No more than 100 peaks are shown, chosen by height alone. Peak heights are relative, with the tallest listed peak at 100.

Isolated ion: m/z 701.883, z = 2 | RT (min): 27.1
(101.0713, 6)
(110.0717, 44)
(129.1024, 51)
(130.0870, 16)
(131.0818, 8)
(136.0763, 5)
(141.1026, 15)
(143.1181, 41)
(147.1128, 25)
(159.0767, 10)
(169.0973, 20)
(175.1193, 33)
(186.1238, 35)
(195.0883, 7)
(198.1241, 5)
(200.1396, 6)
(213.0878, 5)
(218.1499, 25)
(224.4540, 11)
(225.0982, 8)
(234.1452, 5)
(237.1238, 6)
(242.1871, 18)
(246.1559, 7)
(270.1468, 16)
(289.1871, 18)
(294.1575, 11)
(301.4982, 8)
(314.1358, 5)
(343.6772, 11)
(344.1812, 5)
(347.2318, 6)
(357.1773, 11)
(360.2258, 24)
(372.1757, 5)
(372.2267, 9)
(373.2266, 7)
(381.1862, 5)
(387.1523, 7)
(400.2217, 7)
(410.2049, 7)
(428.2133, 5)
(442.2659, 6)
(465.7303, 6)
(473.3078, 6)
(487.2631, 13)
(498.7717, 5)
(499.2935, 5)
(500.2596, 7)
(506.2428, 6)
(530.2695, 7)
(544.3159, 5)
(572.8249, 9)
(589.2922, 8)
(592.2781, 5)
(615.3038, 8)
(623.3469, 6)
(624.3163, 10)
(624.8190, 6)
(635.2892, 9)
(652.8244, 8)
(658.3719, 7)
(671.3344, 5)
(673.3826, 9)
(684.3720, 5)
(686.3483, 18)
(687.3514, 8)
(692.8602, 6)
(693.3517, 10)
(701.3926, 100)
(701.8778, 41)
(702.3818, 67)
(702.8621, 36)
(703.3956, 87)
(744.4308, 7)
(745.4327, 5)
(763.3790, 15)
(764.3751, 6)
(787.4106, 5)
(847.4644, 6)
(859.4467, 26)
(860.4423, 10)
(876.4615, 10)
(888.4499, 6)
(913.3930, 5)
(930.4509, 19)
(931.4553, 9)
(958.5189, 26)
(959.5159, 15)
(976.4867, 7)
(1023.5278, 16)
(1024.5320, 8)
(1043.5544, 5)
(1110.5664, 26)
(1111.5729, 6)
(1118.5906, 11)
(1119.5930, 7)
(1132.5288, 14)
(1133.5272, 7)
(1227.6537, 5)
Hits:
1. SATK(+57.02)VDAEAIAAAK - 0.90
PTMs: carbamidomethylation on K4
Share of listed intensity explained: 34%
Backbone bonds with an ion: 11 of 13
Protein: D-3-phosphoglycerate dehydrogenase (serA, A0ABY6IC59)
Protein positions: 52-65
Observed mass: 1401.751 Da
Residues the ladder does not order: T3-K4, E8-A9
Peaks accounted for: 129.1024 = y1-18; 130.0870 = y1-17; 131.0818 = a2; 147.1128 = y1; 159.0767 = b2; 200.1396 = y2-18; 218.1499 = y2; 289.1871 = y3; 357.1773 = b7-17^2; 360.2258 = y4; 387.1523 = int(DAEA); 400.2217 = int(K(+57.02)VD); 428.2133 = b4-17; 465.7303 = b9^2; 473.3078 = y5; 544.3159 = b5; 658.3719 = y13^2; 673.3826 = y7; 701.8778 = p^2; 702.3818 = p^2 M+1; 744.4308 = y8; 745.4327 = y8 M+1; 859.4467 = y9; 860.4423 = y9 M+1; 930.4509 = b9; 931.4553 = b9 M+1; 958.5189 = y10; 959.5159 = y10 M+1; 1227.6537 = y12-17

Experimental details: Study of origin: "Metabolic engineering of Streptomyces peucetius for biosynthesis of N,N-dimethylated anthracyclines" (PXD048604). Source species: Streptomyces peucetius subsp. caesius. Proteins were proteolysed with trypsin. Peptides were fragmented with HCD and the spectra were recorded on Q Exactive HF.